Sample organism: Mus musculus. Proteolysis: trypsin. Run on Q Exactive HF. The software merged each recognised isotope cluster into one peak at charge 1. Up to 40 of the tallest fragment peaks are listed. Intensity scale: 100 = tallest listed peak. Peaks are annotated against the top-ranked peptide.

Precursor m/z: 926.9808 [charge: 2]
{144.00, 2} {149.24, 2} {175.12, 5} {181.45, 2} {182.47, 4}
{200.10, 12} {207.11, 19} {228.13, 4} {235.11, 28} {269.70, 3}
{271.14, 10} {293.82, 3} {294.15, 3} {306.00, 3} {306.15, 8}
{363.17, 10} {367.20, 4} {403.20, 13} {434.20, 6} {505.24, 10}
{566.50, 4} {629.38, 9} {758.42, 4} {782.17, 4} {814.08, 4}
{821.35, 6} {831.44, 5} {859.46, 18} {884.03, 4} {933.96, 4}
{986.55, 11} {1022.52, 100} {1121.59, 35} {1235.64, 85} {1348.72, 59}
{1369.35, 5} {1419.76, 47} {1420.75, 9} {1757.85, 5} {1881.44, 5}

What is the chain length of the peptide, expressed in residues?
Number of residues: 16.

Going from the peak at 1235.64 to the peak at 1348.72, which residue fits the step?
Gap: 113.08 | Match: leucine or isoleucine (L/I) | Residue mass: 113.08

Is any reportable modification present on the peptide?
No modifications to list.

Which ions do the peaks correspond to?
175.12	y1
403.20	y3
629.38	y5
758.42	y6
859.46	y7
1022.52	y8
1121.59	y9
1235.64	y10
1348.72	y11
1419.76	y12
235.11	b2
306.15	b3
434.20	b4
505.24	b5
831.44	b8
207.11	a2
200.10	int AQ
228.13	int LN
271.14	int AQA
363.17	int YAQ

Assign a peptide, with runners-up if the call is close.
AYAQALNVYTELLNNR
Assignment confidence: firm, 99%

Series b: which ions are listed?
b2, b3, b4, b5 and b8.

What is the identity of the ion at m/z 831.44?
Ion: b8. m/z: 831.44. Corresponds to the first 8 residues (AYAQALNV), charge 1+.

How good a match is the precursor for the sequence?
Theory gives m/z 926.9812; the error is then -0.5 ppm.